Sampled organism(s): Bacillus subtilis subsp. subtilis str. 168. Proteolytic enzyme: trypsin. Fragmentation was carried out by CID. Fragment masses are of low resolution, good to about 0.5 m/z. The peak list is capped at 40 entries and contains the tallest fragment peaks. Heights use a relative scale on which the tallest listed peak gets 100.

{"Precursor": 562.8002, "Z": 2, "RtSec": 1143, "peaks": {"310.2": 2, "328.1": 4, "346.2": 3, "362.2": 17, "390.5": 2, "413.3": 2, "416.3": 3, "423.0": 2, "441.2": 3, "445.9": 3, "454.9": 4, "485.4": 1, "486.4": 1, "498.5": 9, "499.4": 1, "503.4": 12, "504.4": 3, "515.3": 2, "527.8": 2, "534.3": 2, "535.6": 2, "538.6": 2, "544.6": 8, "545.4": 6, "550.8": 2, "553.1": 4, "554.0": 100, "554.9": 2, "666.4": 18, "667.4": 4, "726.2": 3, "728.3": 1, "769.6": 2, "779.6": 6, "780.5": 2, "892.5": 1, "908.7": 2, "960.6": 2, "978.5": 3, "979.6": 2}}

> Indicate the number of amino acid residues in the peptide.
Residue count: 9.

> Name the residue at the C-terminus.
Lysine (K).

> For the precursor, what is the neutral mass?
The expression (m/z − 1.00728) × 2 evaluates to 1123.586 Da.

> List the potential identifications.
ESELYSLRK
Reliability: 0.99

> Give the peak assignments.
328.1 is b3-H2O; 346.2 is b3; 390.5 is y6 2+; 416.3 is y3; 441.2 is b4-H2O; 445.9 is y7-H2O 2+; 454.9 is y7 2+; 498.5 is y8 2+; 503.4 is y4; 504.4 is y4 M+1; 554.0 is parent-H2O 2+; 666.4 is y5; 667.4 is y5 M+1; 779.6 is y6; 780.5 is y6 M+1; 978.5 is b8; 979.6 is b8 M+1

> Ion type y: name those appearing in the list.
y3, y4, y5, y6, y7 and y8.

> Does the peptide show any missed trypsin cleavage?
1, on the C-terminal side of R8.

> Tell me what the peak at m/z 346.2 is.
Peak m/z 346.2 -> b3: the first 3 residues (ESE), charge 1+.